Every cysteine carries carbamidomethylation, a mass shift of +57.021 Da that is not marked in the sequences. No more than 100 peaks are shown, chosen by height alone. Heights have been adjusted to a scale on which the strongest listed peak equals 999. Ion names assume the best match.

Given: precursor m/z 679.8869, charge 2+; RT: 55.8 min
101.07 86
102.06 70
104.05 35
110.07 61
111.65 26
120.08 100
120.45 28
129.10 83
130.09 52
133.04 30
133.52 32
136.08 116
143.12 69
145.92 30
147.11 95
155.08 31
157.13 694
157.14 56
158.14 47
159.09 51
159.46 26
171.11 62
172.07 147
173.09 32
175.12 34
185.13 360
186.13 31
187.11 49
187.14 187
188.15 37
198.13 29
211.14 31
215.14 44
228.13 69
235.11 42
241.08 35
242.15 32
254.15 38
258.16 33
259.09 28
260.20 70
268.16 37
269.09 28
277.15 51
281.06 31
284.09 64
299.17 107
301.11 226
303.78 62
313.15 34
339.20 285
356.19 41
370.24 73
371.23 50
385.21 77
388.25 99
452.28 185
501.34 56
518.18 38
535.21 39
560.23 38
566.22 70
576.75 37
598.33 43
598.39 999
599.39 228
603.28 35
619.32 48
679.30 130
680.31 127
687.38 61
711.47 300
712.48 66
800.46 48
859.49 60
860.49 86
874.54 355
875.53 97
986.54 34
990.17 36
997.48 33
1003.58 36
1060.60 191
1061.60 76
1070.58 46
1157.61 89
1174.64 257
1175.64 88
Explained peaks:
ion	m/z
y1 +K	147.11
y2 +L	260.20
y3 +Q	388.25
y4 +L	501.34
y5 +P	598.39
y6 +L	711.47
y7 +Y	874.54
y8 +E	1003.58
y9 +G	1060.60
y10 +N	1174.64
b2 +AI	185.13
b3 +N	299.17
b4 +G	356.19
y1-H2O	129.10
y1-NH3	130.09
y3-H2O	370.24
y3-NH3	371.23
y8-NH3	986.54
y10-NH3	1157.61
a2	157.13
int NG	172.07
int LP	211.14
int IN	228.13
int LQ	242.15
int YL	277.15
int NGE	301.11
int PLQ	339.20
int LPLQ	452.28
Q immonium	101.07
E immonium	102.06
Y immonium	136.08
a2 M+1	158.14
b2 M+1	186.13
y5 M+1	599.39
y6 M+1	712.48
y7 M+1	875.53
y9 M+1	1061.60
y10 M+1	1175.64
Peptide call: AINGEYLPLQLK - confident, 99%
Mods: none | Calculated monoisotopic mass: 1357.7606 Da | Error: -1.0 ppm | Intensity explained: 70% | Bond coverage: 10 of 11 | Observed mass: 1357.759 Da | Stretches of unproven order: A1-I2

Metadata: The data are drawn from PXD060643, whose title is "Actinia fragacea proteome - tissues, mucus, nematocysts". The sample comes from Actinia fragacea. Sample details: extract: SDT buffer protein extract, trypsin digest. Protein digestion was performed with trypsin. These are HCD spectra acquired on Q Exactive HF.